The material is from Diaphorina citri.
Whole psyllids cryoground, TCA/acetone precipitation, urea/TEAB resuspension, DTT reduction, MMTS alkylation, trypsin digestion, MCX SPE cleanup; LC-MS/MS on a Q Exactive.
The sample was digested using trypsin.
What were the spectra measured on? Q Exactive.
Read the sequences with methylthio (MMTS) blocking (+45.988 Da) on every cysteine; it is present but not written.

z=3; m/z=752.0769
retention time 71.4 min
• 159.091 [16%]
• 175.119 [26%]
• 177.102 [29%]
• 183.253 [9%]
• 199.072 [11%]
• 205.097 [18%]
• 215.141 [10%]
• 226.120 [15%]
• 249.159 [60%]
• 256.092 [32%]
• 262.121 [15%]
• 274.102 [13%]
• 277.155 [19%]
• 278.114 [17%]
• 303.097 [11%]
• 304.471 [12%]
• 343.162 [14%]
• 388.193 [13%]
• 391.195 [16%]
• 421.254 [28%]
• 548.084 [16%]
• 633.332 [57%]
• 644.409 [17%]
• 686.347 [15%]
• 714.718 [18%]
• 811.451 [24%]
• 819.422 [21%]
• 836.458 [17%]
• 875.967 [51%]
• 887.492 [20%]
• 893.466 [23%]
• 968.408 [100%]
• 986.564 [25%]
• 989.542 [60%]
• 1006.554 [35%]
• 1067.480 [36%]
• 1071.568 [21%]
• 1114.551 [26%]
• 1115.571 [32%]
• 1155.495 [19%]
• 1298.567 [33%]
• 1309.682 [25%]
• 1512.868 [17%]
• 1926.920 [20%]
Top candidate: IYNLEAIKYELDREIMLK
Match probability: 0.90
Modifications: none | Chemical formula: C103H168N24O30S | Error: +0.4 ppm | Bond coverage: 5 of 17 | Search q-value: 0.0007 | Taxon: Diaphorina citri | Precursor neutral mass: 2253.209 Da
Assignments: a2+ 249.159, b2+ 277.155, b3+ 391.195, b5+ 633.332, b6-H2O+ 686.347, y13++ 811.451, b14++ 875.967, y16++ 989.542, y10+ 1309.682